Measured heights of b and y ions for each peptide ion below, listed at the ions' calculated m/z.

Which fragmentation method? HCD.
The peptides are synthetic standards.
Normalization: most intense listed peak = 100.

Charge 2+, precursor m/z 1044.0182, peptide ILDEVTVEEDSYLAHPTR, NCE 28
175.12 / 10% "y1"; 342.20 / 20% "b3"; 373.22 / 100% "y3"; 471.24 / 29% "b4"; 510.28 / 44% "y4"; 570.31 / 20% "b5"
581.32 / 22% "y5"; 671.36 / 18% "b6"; 694.40 / 18% "y6"; 759.37 / 5% "y13(2+)"; 808.90 / 11% "y14(2+)"; 873.42 / 6% "y15(2+)"
899.47 / 7% "b8"; 930.93 / 19% "y16(2+)"; 944.49 / 26% "y8"; 1059.52 / 21% "y9"; 1188.56 / 42% "y10"; 1317.61 / 92% "y11"
1416.68 / 46% "y12"; 1517.72 / 87% "y13"; 1616.79 / 9% "y14"; 1714.82 / 23% "b15"

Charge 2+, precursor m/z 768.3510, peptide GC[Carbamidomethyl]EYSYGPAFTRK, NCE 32
218.06 / 42% "b2"; 347.10 / 57% "b3"; 404.26 / 15% "y3"; 510.17 / 9% "b4"; 513.77 / 10% "y9(2+)"; 551.33 / 10% "y4"
719.42 / 43% "y6"; 776.44 / 100% "y7"; 939.50 / 68% "y8"; 1026.54 / 83% "y9"; 1189.60 / 39% "y10"; 1318.64 / 23% "y11"

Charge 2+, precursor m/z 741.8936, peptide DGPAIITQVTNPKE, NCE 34
148.06 / 2% "y1"; 173.06 / 1% "b2"; 270.11 / 82% "b3"; 276.16 / 18% "y2"; 341.15 / 100% "b4"; 373.21 / 80% "y3"
454.23 / 49% "b5"; 487.25 / 25% "y4"; 567.31 / 9% "b6"; 588.30 / 27% "y5"; 655.87 / 2% "y12(2+)"; 668.36 / 4% "b7"
668.37 / 4% "b13(2+)"; 687.37 / 15% "y6"; 796.42 / 2% "b8"; 815.43 / 13% "y7"; 895.49 / 2% "b9"; 916.47 / 60% "y8"
996.54 / 1% "b10"; 1029.56 / 72% "y9"; 1142.64 / 21% "y10"; 1213.68 / 5% "y11"

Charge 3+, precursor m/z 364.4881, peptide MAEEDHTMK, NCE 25
147.11 / 41% "y1"; 203.08 / 17% "b2"; 258.63 / 8% "y4(2+)"; 278.15 / 17% "y2"; 316.15 / 10% "y5(2+)"; 332.13 / 2% "b3"
379.20 / 31% "y3"; 380.67 / 12% "y6(2+)"; 407.66 / 2% "b7(2+)"; 445.19 / 31% "y7(2+)"; 480.71 / 100% "y8(2+)"; 516.26 / 26% "y4"
576.20 / 6% "b5"; 631.29 / 35% "y5"; 760.33 / 87% "y6"; 814.30 / 7% "b7"; 889.37 / 20% "y7"